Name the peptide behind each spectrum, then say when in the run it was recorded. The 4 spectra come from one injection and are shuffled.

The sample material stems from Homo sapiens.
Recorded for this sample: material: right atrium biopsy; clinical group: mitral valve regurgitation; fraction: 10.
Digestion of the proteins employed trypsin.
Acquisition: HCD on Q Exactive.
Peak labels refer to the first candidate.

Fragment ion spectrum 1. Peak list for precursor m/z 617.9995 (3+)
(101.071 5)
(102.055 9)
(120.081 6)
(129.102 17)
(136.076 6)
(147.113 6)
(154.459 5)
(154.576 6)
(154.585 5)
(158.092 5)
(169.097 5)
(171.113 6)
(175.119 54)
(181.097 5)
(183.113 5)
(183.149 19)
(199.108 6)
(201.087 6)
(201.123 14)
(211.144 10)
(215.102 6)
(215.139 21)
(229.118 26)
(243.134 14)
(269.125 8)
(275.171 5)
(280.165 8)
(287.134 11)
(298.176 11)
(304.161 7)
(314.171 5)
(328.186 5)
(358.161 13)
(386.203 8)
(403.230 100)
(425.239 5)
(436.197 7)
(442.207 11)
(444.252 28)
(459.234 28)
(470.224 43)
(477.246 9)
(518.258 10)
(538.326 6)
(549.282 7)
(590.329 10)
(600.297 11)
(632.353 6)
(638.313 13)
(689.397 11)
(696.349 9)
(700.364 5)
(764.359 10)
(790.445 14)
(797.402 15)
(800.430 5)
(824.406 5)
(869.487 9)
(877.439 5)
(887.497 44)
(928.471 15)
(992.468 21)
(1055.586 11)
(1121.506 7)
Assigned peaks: 101.071 = immonium Q | 129.102 = y1-H2O | 147.113 = y1 | 201.123 = a2 | 229.118 = b2 | 275.171 = y2 | 280.165 = internal-PIS-H2O | 298.176 = internal-PIS | 328.186 = b3 | 425.239 = b4 | 444.252 = y7 2+ | 459.234 = y3-H2O | 470.224 = internal-PISGD | 477.246 = y3 | 538.326 = b5 | 590.329 = y4 | 689.397 = y5 | 790.445 = y6 | 797.402 = b8 | 869.487 = y7-H2O | 887.497 = y7 | 1055.586 = y9
Likeliest peptide: LDVPISGDPAPTVIW(+15.99)QK [0.90]
RT: 48.5 min

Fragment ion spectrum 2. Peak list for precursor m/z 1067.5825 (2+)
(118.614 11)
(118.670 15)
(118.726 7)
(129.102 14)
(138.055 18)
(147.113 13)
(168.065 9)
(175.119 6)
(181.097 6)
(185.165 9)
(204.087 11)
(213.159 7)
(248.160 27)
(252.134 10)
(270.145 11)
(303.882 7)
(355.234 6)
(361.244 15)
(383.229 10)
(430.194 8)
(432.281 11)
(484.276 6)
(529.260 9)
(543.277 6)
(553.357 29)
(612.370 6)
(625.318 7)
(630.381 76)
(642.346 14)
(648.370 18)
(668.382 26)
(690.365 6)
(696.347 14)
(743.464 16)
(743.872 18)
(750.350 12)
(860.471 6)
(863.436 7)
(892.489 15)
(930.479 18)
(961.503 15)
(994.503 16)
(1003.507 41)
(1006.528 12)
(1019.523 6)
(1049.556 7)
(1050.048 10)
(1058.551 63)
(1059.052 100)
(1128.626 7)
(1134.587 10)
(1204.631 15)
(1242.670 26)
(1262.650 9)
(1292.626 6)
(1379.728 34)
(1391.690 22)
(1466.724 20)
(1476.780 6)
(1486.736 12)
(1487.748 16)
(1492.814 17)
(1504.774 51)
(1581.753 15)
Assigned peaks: 129.102 = y1-H2O | 147.113 = y1 | 185.165 = a2 | 213.159 = b2 | 248.160 = y2 | 252.134 = internal-PTA-H2O | 270.145 = internal-PTA | 361.244 = y3 | 383.229 = internal-LPTA | 430.194 = internal-SN(+0.98)NI | 432.281 = y4 | 484.276 = internal-PTALT | 529.260 = b5 | 612.370 = y6-H2O | 625.318 = b6-NH3 | 630.381 = y6 | 642.346 = b6 | 690.365 = y12 2+ | 696.347 = b12 2+ | 743.464 = y7 | 860.471 = y15 2+ | 892.489 = b8 | 961.503 = y17 2+ | 1006.528 = b9 | 1128.626 = y10 | 1134.587 = b10 | 1242.670 = y11 | 1262.650 = b11 | 1379.728 = y12 | 1391.690 = b12 | 1476.780 = a13 | 1487.748 = b13-NH3 | 1492.814 = y13 | 1504.774 = b13
Likeliest peptide: LVSN(+0.98)NILHNQQELPTALTK [0.95]
RT: 45.4 min

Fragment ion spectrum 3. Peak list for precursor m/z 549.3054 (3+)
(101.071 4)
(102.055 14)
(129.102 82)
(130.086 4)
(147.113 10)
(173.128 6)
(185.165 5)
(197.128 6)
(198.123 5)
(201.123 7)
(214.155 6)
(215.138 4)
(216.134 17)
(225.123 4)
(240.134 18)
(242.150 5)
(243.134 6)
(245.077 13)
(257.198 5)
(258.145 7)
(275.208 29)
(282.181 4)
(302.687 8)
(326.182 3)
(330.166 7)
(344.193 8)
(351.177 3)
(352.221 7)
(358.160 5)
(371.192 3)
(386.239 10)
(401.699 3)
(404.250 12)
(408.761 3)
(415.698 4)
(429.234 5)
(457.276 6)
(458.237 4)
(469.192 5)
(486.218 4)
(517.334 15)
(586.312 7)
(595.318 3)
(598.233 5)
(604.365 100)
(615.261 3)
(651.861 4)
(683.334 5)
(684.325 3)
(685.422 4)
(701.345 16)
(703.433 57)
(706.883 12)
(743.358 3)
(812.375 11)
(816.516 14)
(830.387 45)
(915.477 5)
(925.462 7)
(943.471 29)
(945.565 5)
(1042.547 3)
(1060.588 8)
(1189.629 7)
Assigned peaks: 101.071 = immonium Q | 102.055 = immonium E | 129.102 = y1-H2O | 130.086 = y1-NH3 | 147.113 = y1 | 173.128 = internal-SL-CO | 198.123 = b2-H2O | 201.123 = internal-SL | 214.155 = internal-QL-CO | 215.138 = internal-LE-CO | 216.134 = b2 | 225.123 = internal-LE-H2O | 242.150 = internal-QL | 243.134 = internal-LE | 245.077 = internal-ED | 257.198 = y2-H2O | 258.145 = internal-Q(+0.98)K | 275.208 = y2 | 302.687 = y5 2+ | 326.182 = b3-H2O | 330.166 = internal-SLQ(+0.98) | 344.193 = b3 | 351.177 = b6 2+ | 352.221 = y6 2+ | 358.160 = internal-LED | 371.192 = internal-QLE | 386.239 = y3-H2O | 404.250 = y3 | 408.761 = y7 2+ | 415.698 = b7 2+ | 429.234 = internal-ELVS | 457.276 = b4 | 486.218 = internal-QLED | 517.334 = y4 | 595.318 = y10 2+ | 604.365 = y5 | 651.861 = y11 2+ | 683.334 = b6-H2O | 684.325 = b6-NH3 | 685.422 = y6-H2O | 701.345 = b6 | 703.433 = y6 | 706.883 = y12-H2O 2+ | 812.375 = b7-H2O | 816.516 = y7 | 830.387 = b7 | 915.477 = a8 | 925.462 = b8-H2O | 943.471 = b8 | 945.565 = y8 | 1042.547 = b9 | 1060.588 = y9 | 1189.629 = y10
Likeliest peptide: SKQLEDELVSLQ(+0.98)KK [0.99]
RT: 36.0 min

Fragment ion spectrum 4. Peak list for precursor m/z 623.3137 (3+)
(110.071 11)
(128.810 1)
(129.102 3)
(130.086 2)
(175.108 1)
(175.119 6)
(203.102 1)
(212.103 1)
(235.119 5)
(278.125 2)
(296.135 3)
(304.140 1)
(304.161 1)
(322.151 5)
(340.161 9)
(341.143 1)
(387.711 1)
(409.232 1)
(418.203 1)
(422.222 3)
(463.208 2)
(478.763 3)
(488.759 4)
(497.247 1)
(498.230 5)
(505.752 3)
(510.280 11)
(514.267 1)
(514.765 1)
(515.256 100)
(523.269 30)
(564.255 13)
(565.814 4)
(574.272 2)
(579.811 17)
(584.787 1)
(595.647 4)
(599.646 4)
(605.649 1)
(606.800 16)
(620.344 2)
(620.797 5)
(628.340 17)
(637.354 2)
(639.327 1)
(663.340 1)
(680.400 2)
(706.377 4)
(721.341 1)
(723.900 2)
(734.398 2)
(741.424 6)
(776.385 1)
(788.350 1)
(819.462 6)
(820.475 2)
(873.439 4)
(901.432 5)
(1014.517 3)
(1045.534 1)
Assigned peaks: 110.071 = immonium H | 175.108 = a2 | 175.119 = y1 | 203.102 = b2 | 212.103 = internal-PN | 235.119 = internal-HP | 304.161 = y2 | 322.151 = b3-H2O | 340.161 = b3 | 341.143 = internal-PNE | 418.203 = y3 | 488.759 = b8 2+ | 497.247 = y4-H2O | 498.230 = y4-NH3 | 515.256 = y4 | 564.255 = b9 2+ | 574.272 = b5 | 620.797 = b10 2+ | 628.340 = y5 | 637.354 = internal-PHFVR | 721.341 = b6 | 741.424 = y6 | 788.350 = internal-PHFVRC(+47.98)
Likeliest peptide: TTHPHFVRC(+47.98)IIPNER [0.90]
RT: 31.1 min